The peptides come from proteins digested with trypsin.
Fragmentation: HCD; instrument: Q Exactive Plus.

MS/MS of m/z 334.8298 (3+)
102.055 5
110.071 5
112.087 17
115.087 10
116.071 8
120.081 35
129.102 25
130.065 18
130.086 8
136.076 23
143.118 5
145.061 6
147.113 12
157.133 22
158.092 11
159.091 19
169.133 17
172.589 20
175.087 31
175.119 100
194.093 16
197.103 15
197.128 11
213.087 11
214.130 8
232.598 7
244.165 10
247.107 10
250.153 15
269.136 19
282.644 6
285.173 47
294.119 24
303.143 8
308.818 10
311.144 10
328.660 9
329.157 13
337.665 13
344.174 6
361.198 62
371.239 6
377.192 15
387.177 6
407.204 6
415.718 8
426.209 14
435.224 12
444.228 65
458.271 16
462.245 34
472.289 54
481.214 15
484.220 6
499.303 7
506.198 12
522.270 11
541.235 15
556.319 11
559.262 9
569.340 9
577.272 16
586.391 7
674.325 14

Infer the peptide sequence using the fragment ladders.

The precursor has m/z 334.8298 and charge 3+, which gives a neutral mass of 1001.468 Da.

y ladder, read from the C-terminal end, beginning with water plus a proton (19.018):
y1 175.119: +156.101 = R
y2 361.198: +186.079 = W
y3 462.245: +101.047 = T
y4 577.272: +115.027 = D
y5 674.325: +97.053 = P
Beyond the last y ion, up to the whole peptide (MH+): 328.15 = a gap, left open

b series, reading in from the N-terminus, initial value a proton (1.007):
b ion 329.157: +328.150 = a gap, left open
b ion 426.209: +97.052 = P
b ion 541.235: +115.026 = D
Between the last b ion and the whole peptide (MH+ - H2O): 443.23 = a gap, left open

That gives (328.150 Da)PDTWR; these steps do not settle the rest.

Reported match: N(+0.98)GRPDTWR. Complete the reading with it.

328.150 Da is N(+0.98)GR, whose residues add up to 328.150.
Whole peptide: calculated 1001.468 Da, measured 1001.468.

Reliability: firm
Matched peaks: R-17 immonium (112.087) | a2 (145.061) | y1-17 (158.092) | W immonium (159.091) | y2-17^2+ (172.589) | y1 (175.119) | int(PD) (213.087) | int(GR) (214.130) | b3-18 (311.144) | y5-18^2+ (328.660) | b3 (329.157) | y5^2+ (337.665) | y2-17 (344.174) | y2 (361.198) | y6-17^2+ (407.204) | y6^2+ (415.718) | b4 (426.209) | y7-18^2+ (435.224) | y7^2+ (444.228) | y3 (462.245) | b5 (541.235) | y4-18 (559.262) | y4 (577.272) | y5 (674.325)